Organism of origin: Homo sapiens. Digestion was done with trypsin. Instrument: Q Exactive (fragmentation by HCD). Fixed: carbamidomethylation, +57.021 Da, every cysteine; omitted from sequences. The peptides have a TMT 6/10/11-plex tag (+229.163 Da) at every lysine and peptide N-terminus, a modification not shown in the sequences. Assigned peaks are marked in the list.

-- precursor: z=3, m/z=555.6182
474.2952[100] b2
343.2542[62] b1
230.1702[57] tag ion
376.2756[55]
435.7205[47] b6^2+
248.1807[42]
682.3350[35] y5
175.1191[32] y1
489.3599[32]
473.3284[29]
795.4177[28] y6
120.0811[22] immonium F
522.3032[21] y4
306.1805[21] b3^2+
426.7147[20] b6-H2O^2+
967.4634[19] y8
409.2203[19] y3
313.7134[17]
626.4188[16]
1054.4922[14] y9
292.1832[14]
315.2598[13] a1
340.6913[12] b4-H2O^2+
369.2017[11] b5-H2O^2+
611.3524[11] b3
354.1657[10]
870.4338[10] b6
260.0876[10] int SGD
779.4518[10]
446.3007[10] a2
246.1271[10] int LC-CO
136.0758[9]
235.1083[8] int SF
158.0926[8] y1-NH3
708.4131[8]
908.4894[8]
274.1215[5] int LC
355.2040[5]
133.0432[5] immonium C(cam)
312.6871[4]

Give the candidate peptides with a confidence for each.
LMHSGDLCLSFR 0.99

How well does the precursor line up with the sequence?
Calculated m/z: 555.6199; error: -3.0 ppm.

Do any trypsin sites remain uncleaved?
No site was missed.